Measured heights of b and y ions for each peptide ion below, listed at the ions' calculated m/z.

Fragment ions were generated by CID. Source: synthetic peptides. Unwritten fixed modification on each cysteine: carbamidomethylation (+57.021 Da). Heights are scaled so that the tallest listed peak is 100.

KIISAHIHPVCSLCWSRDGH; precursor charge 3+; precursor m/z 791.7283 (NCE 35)
242.186; 1 (b2)
257.173; 1 (b5²⁺)
286.133; 1 (y5²⁺)
328.125; 3 (y3)
355.270; 3 (b3)
379.172; 1 (y6²⁺)
382.245; 1 (b7²⁺)
442.302; 4 (b4)
450.774; 5 (b8²⁺)
459.188; 26 (y7²⁺)
484.226; 6 (y4)
499.301; 3 (b9²⁺)
513.340; 5 (b5)
548.835; 12 (b10²⁺)
559.246; 3 (y9²⁺)
571.258; 13 (y5)
628.850; 8 (b11²⁺)
639.261; 9 (y10²⁺)
650.398; 8 (b6)
672.366; 14 (b12²⁺)
688.795; 3 (y11²⁺)
728.908; 22 (b13²⁺)
737.322; 77 (y12²⁺)
757.338; 18 (y6)
763.482; 44 (b7)
805.851; 17 (y13²⁺)
808.924; 5 (b14²⁺)
862.393; 17 (y14²⁺)
900.541; 42 (b8)
901.963; 27 (b15²⁺)
917.368; 27 (y7)
930.923; 35 (y15²⁺)
945.479; 6 (b16²⁺)
966.441; 18 (y16²⁺)
997.594; 8 (b9)
1009.957; 57 (y17²⁺)
1023.530; 11 (b17²⁺)
1030.452; 6 (y8)
1066.499; 100 (y18²⁺)
1081.043; 34 (b18²⁺)
1096.663; 3 (b10)
1109.554; 48 (b19²⁺)
1117.484; 8 (y9)
1256.693; 2 (b11)
1277.515; 11 (y10)
1343.725; 1 (b12)
1376.583; 3 (y11)
1456.809; 1 (b13)
1473.636; 10 (y12)
1610.695; 2 (y13)
1723.779; 1 (y14)

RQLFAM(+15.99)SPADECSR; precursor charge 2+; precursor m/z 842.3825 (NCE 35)
262.151; 1 (y2)
285.167; 1 (b2)
398.251; 3 (b3)
417.674; 1 (y7²⁺)
422.182; 12 (y3)
425.716; 1 (b7²⁺)
474.242; 1 (b8²⁺)
534.708; 2 (y9²⁺)
545.319; 3 (b4)
551.224; 100 (y4)
567.274; 1 (b10²⁺)
570.226; 1 (y10²⁺)
616.357; 4 (b5)
631.795; 2 (b11²⁺)
666.251; 2 (y5)
700.303; 3 (y12²⁺)
711.811; 1 (b12²⁺)
737.288; 2 (y6)
755.327; 1 (b13²⁺)
763.392; 5 (b6)
764.332; 6 (y13²⁺)
834.341; 34 (y7)
850.424; 2 (b7)
921.373; 7 (y8)
947.477; 1 (b8)
1018.514; 3 (b9)
1068.408; 1 (y9)
1133.541; 65 (b10)
1139.446; 1 (y10)
1262.583; 7 (b11)
1286.514; 2 (y11)
1399.598; 1 (y12)
1422.614; 1 (b12)
1509.646; 2 (b13)
1527.657; 3 (y13)

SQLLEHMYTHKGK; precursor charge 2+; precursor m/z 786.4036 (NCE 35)
329.182; 13 (b3)
332.229; 7 (y3)
367.203; 2 (y6²⁺)
420.208; 1 (b7²⁺)
442.266; 5 (b4)
469.288; 10 (y4)
501.253; 2 (y8²⁺)
501.739; 2 (b8²⁺)
552.263; 5 (b9²⁺)
570.336; 15 (y5)
571.309; 9 (b5)
620.793; 7 (b10²⁺)
622.316; 12 (y10²⁺)
678.858; 32 (y11²⁺)
684.840; 100 (b11²⁺)
708.367; 19 (b6)
713.351; 29 (b12²⁺)
733.399; 29 (y6)
839.408; 18 (b7)
864.440; 22 (y7)
1001.499; 44 (y8)
1002.471; 34 (b8)
1103.519; 13 (b9)
1130.541; 30 (y9)
1240.578; 21 (b10)
1243.625; 14 (y10)
1356.709; 6 (y11)
1368.673; 19 (b11)
1425.694; 1 (b12)

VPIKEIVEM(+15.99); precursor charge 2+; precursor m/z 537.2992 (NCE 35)
166.053; 6 (y1)
197.128; 2 (b2)
284.179; 1 (b5²⁺)
295.096; 9 (y2)
310.213; 2 (b3)
340.721; 1 (b6²⁺)
382.697; 1 (y6²⁺)
390.255; 1 (b7²⁺)
394.164; 9 (y3)
438.307; 4 (b4)
439.239; 2 (y7²⁺)
454.776; 2 (b8²⁺)
487.765; 100 (y8²⁺)
507.248; 2 (y4)
567.350; 2 (b5)
636.291; 3 (y5)
680.434; 14 (b6)
764.386; 8 (y6)
779.503; 29 (b7)
877.470; 12 (y7)
908.545; 21 (b8)
974.523; 4 (y8)

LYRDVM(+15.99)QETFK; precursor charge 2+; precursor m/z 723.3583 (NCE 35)
277.155; 10 (b2)
294.181; 37 (y2)
324.179; 1 (b5²⁺)
395.229; 66 (y3)
397.697; 1 (b6²⁺)
433.256; 18 (b3)
461.726; 9 (b7²⁺)
507.234; 2 (y8²⁺)
524.271; 39 (y4)
526.247; 10 (b8²⁺)
548.283; 52 (b4)
576.771; 23 (b9²⁺)
585.285; 11 (y9²⁺)
647.351; 42 (b5)
650.306; 23 (b10²⁺)
652.330; 23 (y5)
794.387; 48 (b6)
799.365; 20 (y6)
898.434; 37 (y7)
922.445; 30 (b7)
1013.461; 24 (y8)
1051.488; 100 (b8)
1152.535; 93 (b9)
1169.562; 7 (y9)
1299.604; 73 (b10)

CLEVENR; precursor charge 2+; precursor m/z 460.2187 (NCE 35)
175.119; 2 (y1)
259.140; 1 (y4²⁺)
274.122; 33 (b2)
289.162; 15 (y2)
323.661; 1 (y5²⁺)
380.203; 1 (y6²⁺)
403.165; 29 (b3)
418.204; 30 (y3)
502.233; 8 (b4)
517.273; 42 (y4)
631.276; 4 (b5)
646.315; 100 (y5)
745.319; 1 (b6)
759.400; 3 (y6)

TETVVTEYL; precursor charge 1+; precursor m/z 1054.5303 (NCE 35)
295.165; 1 (y2)
332.145; 1 (b3)
424.208; 1 (y3)
431.214; 5 (b4)
525.255; 8 (y4)
530.282; 33 (b5)
624.324; 17 (y5)
631.330; 10 (b6)
723.392; 9 (y6)
760.372; 53 (b7)
824.440; 20 (y7)
923.436; 100 (b8)
953.483; 1 (y8)

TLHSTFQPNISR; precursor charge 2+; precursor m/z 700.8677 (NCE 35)
215.139; 1 (b2)
262.151; 4 (y2)
344.177; 1 (b6²⁺)
352.198; 19 (b3)
375.235; 1 (y3)
408.206; 1 (b7²⁺)
431.233; 1 (y7²⁺)
439.230; 9 (b4)
489.278; 2 (y4)
525.272; 1 (y9²⁺)
540.278; 7 (b5)
570.296; 2 (b10²⁺)
586.331; 52 (y5)
593.802; 100 (y10²⁺)
650.344; 3 (y11²⁺)
687.346; 9 (b6)
714.389; 18 (y6)
815.405; 29 (b7)
861.458; 28 (y7)
912.457; 1 (b8)
962.505; 26 (y8)
1026.500; 1 (b9)
1049.537; 54 (y9)
1139.584; 6 (b10)
1186.596; 4 (y10)
1226.616; 2 (b11)

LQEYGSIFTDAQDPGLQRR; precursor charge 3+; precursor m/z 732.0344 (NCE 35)
230.143; 1 (y3²⁺)
242.150; 22 (b2)
315.196; 1 (y5²⁺)
331.220; 1 (y2)
363.722; 73 (y6²⁺)
371.193; 14 (b3)
421.236; 2 (y7²⁺)
459.279; 1 (y3)
485.265; 1 (y8²⁺)
520.783; 9 (y9²⁺)
534.256; 9 (b4)
572.363; 1 (y4)
591.277; 2 (b5)
628.821; 9 (y11²⁺)
678.309; 4 (b6)
702.355; 42 (y12²⁺)
726.437; 8 (y6)
758.897; 17 (y13²⁺)
791.393; 5 (b7)
802.413; 20 (y14²⁺)
830.924; 100 (y15²⁺)
841.464; 1 (y7)
938.462; 1 (b8)
969.522; 12 (y8)
1010.492; 1 (b18²⁺)
1039.510; 1 (b9)
1040.560; 7 (y9)
1041.006; 7 (y18²⁺)
1154.536; 2 (b10)
1155.587; 1 (y10)
1225.573; 1 (b11)
1256.634; 1 (y11)
1353.632; 1 (b12)
1403.703; 1 (y12)
1468.659; 13 (b13)
1622.733; 1 (b15)

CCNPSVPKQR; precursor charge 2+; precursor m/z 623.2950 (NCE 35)
303.178; 4 (y2)
321.069; 15 (b2)
406.243; 1 (y7²⁺)
431.272; 2 (y3)
435.112; 17 (b3)
463.264; 4 (y8²⁺)
472.210; 1 (b8²⁺)
528.325; 100 (y4)
536.239; 2 (b9²⁺)
543.280; 5 (y9²⁺)
619.196; 1 (b5)
714.426; 6 (y6)
718.265; 12 (b6)
811.478; 49 (y7)
815.317; 1 (b7)
925.521; 17 (y8)
943.412; 1 (b8)
1071.471; 3 (b9)